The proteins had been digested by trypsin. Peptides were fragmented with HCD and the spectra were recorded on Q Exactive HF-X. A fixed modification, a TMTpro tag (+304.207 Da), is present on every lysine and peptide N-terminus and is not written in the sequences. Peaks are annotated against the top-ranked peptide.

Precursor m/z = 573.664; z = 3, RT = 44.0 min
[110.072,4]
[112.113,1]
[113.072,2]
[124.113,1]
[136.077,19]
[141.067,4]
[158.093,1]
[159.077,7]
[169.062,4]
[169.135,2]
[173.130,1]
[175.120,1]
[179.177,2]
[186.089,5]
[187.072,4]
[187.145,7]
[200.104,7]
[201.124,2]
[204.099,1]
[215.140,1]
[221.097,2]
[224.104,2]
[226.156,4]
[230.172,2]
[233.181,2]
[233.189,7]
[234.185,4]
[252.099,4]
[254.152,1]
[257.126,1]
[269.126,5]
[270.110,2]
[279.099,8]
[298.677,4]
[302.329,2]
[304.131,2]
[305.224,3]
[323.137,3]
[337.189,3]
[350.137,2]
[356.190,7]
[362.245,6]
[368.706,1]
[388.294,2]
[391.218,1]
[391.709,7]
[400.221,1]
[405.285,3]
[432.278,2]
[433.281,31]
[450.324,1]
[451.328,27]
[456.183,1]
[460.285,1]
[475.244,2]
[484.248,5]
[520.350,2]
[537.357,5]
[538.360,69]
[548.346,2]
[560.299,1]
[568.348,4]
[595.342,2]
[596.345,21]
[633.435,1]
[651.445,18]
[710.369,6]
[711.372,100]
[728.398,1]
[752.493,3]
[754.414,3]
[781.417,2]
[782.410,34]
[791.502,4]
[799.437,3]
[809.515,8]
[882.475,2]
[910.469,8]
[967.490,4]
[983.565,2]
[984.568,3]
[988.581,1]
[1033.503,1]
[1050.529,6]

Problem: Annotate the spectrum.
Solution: Y immonium (136.077), internal GT-H2O (141.067), internal QG-CO (158.093), internal GT (159.077), internal LS-CO (173.130), internal QG (186.089), internal DA (187.072), internal TL-CO (187.145), internal AQ (200.104), internal LS (201.124), internal TL (215.140), internal AQG (257.126), internal YD (279.099), internal AYD (350.137), b1 (362.245), internal QGTL (400.221), a2 (405.285), b2 (433.281), y1 (451.328), y6-H2O 2+ (460.285), y2-H2O (520.350), y2 (538.360), a3 (568.348), b3 (596.345), y3-H2O (633.435), y3 (651.445), b4 (711.372), y4 (752.493), a5 (754.414), b5 (782.410), y5-H2O (791.502), y5 (809.515), a6 (882.475), b6 (910.469), b7 (967.490), b8-H2O (1050.529)

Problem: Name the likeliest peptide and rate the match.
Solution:
1. GAYDAQGTLSK, probability 99%

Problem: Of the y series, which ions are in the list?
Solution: y1, y2, y3, y4 and y5.

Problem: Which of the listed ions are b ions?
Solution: b1, b2, b3, b4, b5, b6 and b7.

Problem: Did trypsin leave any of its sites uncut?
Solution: Missed cleavages: none.